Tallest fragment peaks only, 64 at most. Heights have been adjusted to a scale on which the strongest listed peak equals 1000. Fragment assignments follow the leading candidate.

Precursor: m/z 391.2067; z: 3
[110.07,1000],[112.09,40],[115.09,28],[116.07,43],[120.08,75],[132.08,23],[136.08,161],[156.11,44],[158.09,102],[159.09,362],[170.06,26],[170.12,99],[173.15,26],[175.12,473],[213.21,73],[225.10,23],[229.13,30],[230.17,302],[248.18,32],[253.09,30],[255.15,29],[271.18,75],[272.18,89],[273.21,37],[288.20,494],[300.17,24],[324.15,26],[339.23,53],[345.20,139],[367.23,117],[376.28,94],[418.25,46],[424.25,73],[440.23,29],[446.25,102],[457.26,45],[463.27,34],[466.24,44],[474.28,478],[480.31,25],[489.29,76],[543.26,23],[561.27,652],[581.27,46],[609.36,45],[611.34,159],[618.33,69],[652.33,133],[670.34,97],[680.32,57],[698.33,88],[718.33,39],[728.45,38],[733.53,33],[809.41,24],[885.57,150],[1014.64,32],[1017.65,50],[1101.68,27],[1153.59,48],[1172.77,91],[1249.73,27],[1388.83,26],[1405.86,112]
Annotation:
y1	175.12
y2	288.20
y3	474.28
y4	611.34
b1	345.20
b2	446.25
b3	561.27
b4	698.33
y1-NH3	158.09
y2-NH3	271.18
y3-NH3	457.26
y3-NH3++	229.13
y6-H2O	809.41
b3-H2O	543.26
b4-H2O	680.32
a2	418.25
a4	670.34
DH-CO internal	225.10
DH internal	253.09
WL-CO internal	272.18
WL internal	300.17
HW internal	324.15
H immonium	110.07
R-NH3 immonium	112.09
W immonium	159.09
tag ion	230.17
Match: (+229.16)-DTDHWLR
Match probability: 99%
Molecular formula: C49[13C]4H79N14[15N]O15
Mass error: -0.2 ppm
Share of listed intensity explained: 69%
Bond coverage: 6 of 6
Protein: Ephrin type-A receptor 1 (EPHA1, P21709)
Stretches of unproven order: none

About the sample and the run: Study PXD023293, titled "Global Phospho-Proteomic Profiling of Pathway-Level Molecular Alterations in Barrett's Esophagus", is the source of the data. Material from Homo sapiens was analysed. Sample details: material: esophageal biopsy; multiplexed: Barrett's esophagus, paired adjacent normal and non-Barrett's control biopsies. Peptides were generated by digestion with trypsin. Acquisition was done on Q Exactive HF-X. These are deconvoluted peaks, so an ion of higher charge, the precursor included, can appear at its 1+ m/z.